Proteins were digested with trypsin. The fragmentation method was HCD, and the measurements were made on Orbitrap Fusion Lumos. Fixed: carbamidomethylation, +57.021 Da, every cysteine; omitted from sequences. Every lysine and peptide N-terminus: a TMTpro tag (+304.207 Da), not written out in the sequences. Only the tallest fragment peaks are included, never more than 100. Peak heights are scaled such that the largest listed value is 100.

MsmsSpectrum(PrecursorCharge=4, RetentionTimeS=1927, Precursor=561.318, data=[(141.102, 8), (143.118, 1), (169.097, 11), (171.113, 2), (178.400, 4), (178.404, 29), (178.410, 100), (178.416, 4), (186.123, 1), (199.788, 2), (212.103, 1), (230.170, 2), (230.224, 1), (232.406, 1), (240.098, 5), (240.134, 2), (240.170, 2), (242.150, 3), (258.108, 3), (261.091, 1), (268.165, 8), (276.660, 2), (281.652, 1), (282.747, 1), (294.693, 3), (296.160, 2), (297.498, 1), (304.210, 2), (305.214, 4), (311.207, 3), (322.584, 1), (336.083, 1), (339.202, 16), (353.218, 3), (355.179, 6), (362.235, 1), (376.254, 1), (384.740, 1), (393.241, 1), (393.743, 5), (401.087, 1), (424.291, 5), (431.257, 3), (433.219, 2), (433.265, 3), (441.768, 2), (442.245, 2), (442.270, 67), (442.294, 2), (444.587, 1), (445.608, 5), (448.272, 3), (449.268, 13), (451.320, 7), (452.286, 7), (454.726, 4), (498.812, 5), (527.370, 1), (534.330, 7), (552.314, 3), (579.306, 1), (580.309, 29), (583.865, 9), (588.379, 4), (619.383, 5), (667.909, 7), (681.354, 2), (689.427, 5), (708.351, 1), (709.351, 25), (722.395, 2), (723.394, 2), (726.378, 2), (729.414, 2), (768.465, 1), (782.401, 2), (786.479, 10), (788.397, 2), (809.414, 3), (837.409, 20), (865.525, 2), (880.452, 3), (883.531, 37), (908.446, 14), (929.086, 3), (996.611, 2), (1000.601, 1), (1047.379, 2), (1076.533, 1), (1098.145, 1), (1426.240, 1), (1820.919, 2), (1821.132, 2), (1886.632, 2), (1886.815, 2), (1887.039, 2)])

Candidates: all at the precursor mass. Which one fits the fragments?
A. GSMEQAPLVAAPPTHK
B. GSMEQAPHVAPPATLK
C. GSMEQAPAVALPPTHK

Candidate C, GSMEQAPAVALPPTHK. Looking at matched b and y ions, we get 17 for A, 10 for B and 22 for C.

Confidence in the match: confident, 99%
Assigned peaks: 442.270 y5^2; 883.531 y5; 580.309 b3; 709.351 b4; 837.409 b5; 339.202 int. APAV; 908.446 b6; 449.268 b2; 169.097 int. AP; 786.479 y4; 583.865 y8^2; 141.102 int. AP-CO; 268.165 int. PAV; 452.286 int. PAVAL; 451.320 y1; 667.909 y10^2; 534.330 y7^2; 445.608 y10^3; 689.427 y3; 393.743 y4^2; 498.812 y6^2; 240.098 int. EQ-H2O; 619.383 y9^2; 588.379 y2; 305.214 cleaved tag; 552.314 a3; 294.693 y2^2; 431.257 b2-H2O; 809.414 a5; 258.108 int. EQ; 433.265 y5-H2O^2; 242.150 int. AVA; 880.452 a6; 171.113 int. AV; 681.354 a4; 433.219 int. PPTH; 296.160 int. PPT; 865.525 y5-H2O; 240.134 int. APA; 996.611 y6; 261.091 int. ME; 362.235 b1; 768.465 y4-H2O; 1076.533 b8; 384.740 y4-H2O^2; 143.118 int. AV-CO